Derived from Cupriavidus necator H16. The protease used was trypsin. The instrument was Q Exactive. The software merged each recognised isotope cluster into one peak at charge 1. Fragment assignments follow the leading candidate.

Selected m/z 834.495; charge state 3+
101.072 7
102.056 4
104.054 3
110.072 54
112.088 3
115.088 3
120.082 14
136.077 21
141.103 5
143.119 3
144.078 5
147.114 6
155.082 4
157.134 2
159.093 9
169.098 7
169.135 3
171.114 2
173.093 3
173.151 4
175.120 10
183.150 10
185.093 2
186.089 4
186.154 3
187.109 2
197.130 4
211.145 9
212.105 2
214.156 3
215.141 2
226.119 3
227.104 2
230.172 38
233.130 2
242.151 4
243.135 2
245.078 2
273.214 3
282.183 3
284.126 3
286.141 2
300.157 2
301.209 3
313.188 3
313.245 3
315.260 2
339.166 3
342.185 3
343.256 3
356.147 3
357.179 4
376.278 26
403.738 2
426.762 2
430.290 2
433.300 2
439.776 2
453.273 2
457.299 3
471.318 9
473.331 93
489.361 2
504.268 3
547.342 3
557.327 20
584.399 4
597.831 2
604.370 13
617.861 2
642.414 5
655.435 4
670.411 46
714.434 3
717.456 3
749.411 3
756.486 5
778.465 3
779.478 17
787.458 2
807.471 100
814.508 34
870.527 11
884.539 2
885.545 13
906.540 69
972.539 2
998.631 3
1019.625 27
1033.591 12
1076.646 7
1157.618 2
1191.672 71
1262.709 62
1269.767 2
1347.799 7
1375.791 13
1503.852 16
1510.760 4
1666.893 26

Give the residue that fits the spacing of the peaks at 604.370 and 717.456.
The step is 113.086; leucine or isoleucine (L/I) has residue mass 113.084 and matches it.

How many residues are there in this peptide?
Number of residues: 20.

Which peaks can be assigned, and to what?
101.072 = immonium Q | 104.054 = immonium M | 110.072 = immonium H | 141.103 = int(AP-28) | 143.119 = int(IG-28) | 169.098 = int(AP) | 171.114 = int(IG) | 183.150 = int(PL-28) | 186.089 = int(AN) | 211.145 = int(PL) | 214.156 = int(IQ-28) | 230.172 = cleaved tag | 242.151 = int(IQ) | 273.214 = a1 | 282.183 = int(IAP) | 286.141 = int(IGD) | 300.157 = int(DAI) | 301.209 = b1 | 313.188 = int(AIQ) | 342.185 = int(PLM) | 357.179 = int(IGDA) | 376.278 = y1 | 473.331 = y2 | 557.327 = b4 | 604.370 = y3 | 642.414 = a5 | 670.411 = b5 | 717.456 = y4 | 779.478 = a6 | 807.471 = b6 | 814.508 = y5 | 885.545 = y6 | 906.540 = b7 | 998.631 = y7 | 1019.625 = b8 | 1076.646 = b9 | 1191.672 = b10 | 1262.709 = b11 | 1347.799 = a12 | 1375.791 = b12 | 1503.852 = b13

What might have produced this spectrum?
[TMT6plex]-AAANIHVIGDAIQIAPLMPK[TMT6plex] (99%)